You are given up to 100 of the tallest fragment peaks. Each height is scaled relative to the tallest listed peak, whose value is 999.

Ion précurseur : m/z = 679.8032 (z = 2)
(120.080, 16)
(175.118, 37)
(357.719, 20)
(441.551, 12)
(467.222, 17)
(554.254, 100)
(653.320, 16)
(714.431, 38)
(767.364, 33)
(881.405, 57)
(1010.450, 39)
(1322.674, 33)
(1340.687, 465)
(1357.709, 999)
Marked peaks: 175.118 (y1+ +R), 467.222 (y3+ +YE), 554.254 (y4+ +S), 653.320 (y5+ +V), 767.364 (y6+ +N), 881.405 (y7+ +N), 1010.450 (y8+ +E), 120.080 (Imm-F)
Sequence: SGGFENNVSYER (confident, 99%)
Chemical formula: C57H83N17O22 | Calculated mass: 1357.5899 Da | Precursor mass error: +1.5 ppm | Intensity explained: 17% | Backbone bonds with an ion: 7 of 11 | Order taken from the database: S1-F4, Y10-E11

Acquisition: The specimen is from Arabidopsis thaliana. Recorded for this sample: strain: Col-0; extract: anti-YFP co-immunoprecipitate. For digestion, trypsin was used. Analysis was carried out on Q Exactive. Peaks come from MaxQuant's processed lists, in which most multiply charged fragments are given as 1+.